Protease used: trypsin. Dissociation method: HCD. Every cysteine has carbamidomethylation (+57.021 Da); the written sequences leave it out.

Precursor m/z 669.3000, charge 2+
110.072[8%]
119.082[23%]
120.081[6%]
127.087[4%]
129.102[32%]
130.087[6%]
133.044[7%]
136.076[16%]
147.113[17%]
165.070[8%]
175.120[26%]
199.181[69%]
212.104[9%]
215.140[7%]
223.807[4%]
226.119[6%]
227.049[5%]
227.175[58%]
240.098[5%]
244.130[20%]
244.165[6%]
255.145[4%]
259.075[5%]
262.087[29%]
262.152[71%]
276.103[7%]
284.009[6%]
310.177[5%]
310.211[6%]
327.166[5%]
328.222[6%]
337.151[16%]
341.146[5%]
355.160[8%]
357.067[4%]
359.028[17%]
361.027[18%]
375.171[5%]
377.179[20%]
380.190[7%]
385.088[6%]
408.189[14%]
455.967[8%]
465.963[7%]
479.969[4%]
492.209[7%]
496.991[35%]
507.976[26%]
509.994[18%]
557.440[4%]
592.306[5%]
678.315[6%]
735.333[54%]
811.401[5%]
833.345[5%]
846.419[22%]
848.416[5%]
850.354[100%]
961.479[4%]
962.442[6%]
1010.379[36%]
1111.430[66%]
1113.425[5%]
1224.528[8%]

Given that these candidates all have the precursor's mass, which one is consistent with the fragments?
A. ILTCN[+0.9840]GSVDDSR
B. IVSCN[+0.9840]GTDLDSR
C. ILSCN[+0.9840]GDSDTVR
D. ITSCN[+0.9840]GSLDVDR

Candidate A: ILTCN[+0.9840]GSVDDSR.

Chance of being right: 0.90
Assigned peaks:
mz,ion
133.044,immonium C(cam)
175.120,y(1)
199.181,a(2)
215.140,internal LT
226.119,internal GSV-H2O
227.175,b(2)
244.130,internal GSV
262.087,internal TC
262.152,y(2)
310.211,b(3)-H2O
328.222,b(3)
375.171,internal LTC
377.179,y(3)
492.209,y(4)
678.315,y(6)
735.333,y(7)
846.419,b(8)
850.354,y(8)
1010.379,y(9)
1111.430,y(10)
1224.528,y(11)